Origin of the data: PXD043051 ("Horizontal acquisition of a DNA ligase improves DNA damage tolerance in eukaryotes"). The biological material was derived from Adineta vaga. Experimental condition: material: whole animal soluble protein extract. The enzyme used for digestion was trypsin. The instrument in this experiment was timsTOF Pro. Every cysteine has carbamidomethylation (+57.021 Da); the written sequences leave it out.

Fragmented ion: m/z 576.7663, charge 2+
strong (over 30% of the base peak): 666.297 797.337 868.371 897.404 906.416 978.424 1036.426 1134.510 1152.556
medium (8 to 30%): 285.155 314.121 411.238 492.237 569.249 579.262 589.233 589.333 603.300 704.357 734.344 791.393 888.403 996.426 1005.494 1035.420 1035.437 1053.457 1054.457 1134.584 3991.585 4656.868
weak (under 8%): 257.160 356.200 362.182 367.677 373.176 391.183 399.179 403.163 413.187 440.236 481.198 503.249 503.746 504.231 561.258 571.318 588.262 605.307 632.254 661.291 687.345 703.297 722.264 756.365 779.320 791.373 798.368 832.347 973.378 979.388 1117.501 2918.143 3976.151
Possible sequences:
1) VGQAMSSTEDK | 0.99
Modified residues: none | Molecular formula: C45H77N13O20S | Precursor error: +4.5 ppm | Matched intensity: 48% | Backbone bonds with an ion: 8 of 10 | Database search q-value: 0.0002 | Precursor neutral mass: 1151.518 Da | Order taken from the database: E9-K11
Assigned peaks:
666.297,y6
868.371,y8
797.337,y7
978.424,y9-18
1036.426,y10-17
1054.457,y10 iso1
1053.457,y10
579.262,y5
285.155,b3
996.426,y9
1035.437,y10-18
492.237,y4
373.176,y3-18
257.160,a3
391.183,y3
561.258,y5-18
356.200,b4
979.388,y9-17
779.320,y7-18
399.179,y7^2
661.291,b7